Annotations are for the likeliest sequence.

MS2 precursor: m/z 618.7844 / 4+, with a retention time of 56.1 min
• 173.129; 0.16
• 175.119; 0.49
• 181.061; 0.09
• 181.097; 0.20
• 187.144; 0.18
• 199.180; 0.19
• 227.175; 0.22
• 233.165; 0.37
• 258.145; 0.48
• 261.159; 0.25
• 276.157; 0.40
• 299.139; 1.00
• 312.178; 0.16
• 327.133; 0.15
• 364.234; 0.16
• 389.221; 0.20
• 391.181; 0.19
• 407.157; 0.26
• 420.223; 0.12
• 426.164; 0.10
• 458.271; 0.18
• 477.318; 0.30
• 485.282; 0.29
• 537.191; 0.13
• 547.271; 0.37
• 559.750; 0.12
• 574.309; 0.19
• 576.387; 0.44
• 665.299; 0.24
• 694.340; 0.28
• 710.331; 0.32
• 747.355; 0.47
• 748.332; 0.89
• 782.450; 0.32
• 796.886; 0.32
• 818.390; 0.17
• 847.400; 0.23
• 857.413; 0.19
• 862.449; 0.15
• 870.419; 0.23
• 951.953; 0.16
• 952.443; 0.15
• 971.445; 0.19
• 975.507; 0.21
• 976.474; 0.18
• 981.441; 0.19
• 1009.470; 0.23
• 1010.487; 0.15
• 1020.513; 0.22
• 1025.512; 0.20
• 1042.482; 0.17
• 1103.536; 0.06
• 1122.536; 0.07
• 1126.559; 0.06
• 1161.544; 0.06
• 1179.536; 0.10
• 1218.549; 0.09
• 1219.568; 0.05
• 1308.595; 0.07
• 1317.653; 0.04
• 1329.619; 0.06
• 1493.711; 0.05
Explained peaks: y2 +EK at 276.16, y3 +D at 391.18, y5 +GV at 547.27, y6 +F at 694.34, y7 +Y at 857.41, y8 +N at 971.45, y9 +A at 1042.48, y10 +H at 1179.54, y11 +E at 1308.60, y13 +GK at 1493.71, y13^2+ at 747.36, y14^2+ +V at 796.89, y15^2+ +F at 870.42, y16^2+ +Y at 951.95, y17^2+ +D at 1009.47, b2 +YY at 327.13, y2-H2O at 258.15, y10-H2O at 1161.54, y12-NH3^2+ at 710.33, a2 at 299.14, YQD internal at 407.16, DYF internal at 426.16
Sequence: YYQDYFVGKEHANYFGVDEK, confident
Mods: none; Formula: C116H154N26O35; Calculated monoisotopic mass: 2471.1070 Da; Precursor error: +0.6 ppm; Intensity explained: 41%; Bonds covered: 15 of 19; Protein: Signal-induced proliferation-associated 1-like protein 3 (Sipa1l3, G3X9J0); Position in protein: 497-516

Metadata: The sample originates from Mus musculus. Recorded for this sample: material: nuclear extract; extract: GFP-trap immunoprecipitate. Protein cleavage by trypsin. Which instrument and fragmentation? Q Exactive HF-X and HCD.